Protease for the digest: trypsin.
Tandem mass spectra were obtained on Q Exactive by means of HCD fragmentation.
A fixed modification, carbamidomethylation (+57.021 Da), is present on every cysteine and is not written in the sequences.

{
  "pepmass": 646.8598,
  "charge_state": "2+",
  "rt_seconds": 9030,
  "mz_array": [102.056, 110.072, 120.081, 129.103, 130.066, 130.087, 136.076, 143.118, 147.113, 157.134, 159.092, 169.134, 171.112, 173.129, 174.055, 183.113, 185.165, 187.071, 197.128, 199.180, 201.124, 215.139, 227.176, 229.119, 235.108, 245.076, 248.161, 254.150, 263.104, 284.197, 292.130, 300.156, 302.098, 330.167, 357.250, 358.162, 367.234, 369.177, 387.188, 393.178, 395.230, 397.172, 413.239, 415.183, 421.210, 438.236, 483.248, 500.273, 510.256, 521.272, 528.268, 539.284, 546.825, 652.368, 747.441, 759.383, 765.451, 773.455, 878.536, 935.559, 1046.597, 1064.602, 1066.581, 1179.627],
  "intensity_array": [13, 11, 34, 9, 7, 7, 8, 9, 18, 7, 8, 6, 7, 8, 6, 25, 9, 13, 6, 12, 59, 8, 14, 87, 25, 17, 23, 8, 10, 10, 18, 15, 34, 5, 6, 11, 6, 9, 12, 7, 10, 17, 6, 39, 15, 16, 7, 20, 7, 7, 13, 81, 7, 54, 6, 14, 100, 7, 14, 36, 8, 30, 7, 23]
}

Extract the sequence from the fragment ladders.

Precursor m/z 646.8598, charge 2+, neutral mass 1291.705 Da.

y series from the C-terminal end, starting value H2O + H+ (19.018):
y1 147.113: +128.095 = K
y2 248.161: +101.048 = T
y3 438.236: +190.075 = W(+3.99)
y4 539.284: +101.048 = T
y5 652.368: +113.084 = L/I
y6 765.451: +113.083 = L/I
y7 878.536: +113.085 = L/I
y8 935.559: +57.023 = G
y9 1064.602: +129.043 = E
y10 1179.627: +115.025 = D
From the final y ion to the full peptide (MH+): 113.09 = L/I

b-ion ladder, read starting at the N-terminus, from a single proton (1.007):
b2 229.119: +228.112 = a gap consistent with D + L/I, or E + V, or M + P
b3 358.162: +129.043 = E
b4 415.183: +57.021 = G
b5 528.268: +113.085 = L/I

Peptide: LDEGILITW[Trp->Kynurenin]TK | calculated mass: 1291.702 Da. The steps do not tell L from I, so the letters chosen there are not shown by the ladders.

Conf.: 90%
Annotated peaks: 147.11 = y1; 248.16 = y2; 438.24 = y3; 539.28 = y4; 652.37 = y5; 765.45 = y6; 878.54 = y7; 935.56 = y8; 1064.60 = y9; 1179.63 = y10; 229.12 = b2; 358.16 = b3; 415.18 = b4; 528.27 = b5; 129.10 = y1-H2O; 130.09 = y1-NH3; 421.21 = y3-NH3; 521.27 = y4-H2O; 747.44 = y6-H2O; 1046.60 = y9-H2O; 397.17 = b4-H2O; 510.26 = b5-H2O; 201.12 = a2; 330.17 = a3; 387.19 = a4; 500.27 = a5; 143.12 = GI-CO internal; 171.11 = GI internal; 187.07 = EG internal; 197.13 = IT-H2O internal; 199.18 = IL-CO internal; 215.14 = IT internal; 227.18 = IL internal; 245.08 = DE internal; 284.20 = GIL internal; 292.13 = TW[Trp->Kynurenin] internal; 300.16 = EGI internal; 302.10 = DEG internal; 393.18 = TW[Trp->Kynurenin]T internal; 413.24 = EGIL internal; 102.06 = imm(E); 159.09 = imm(W)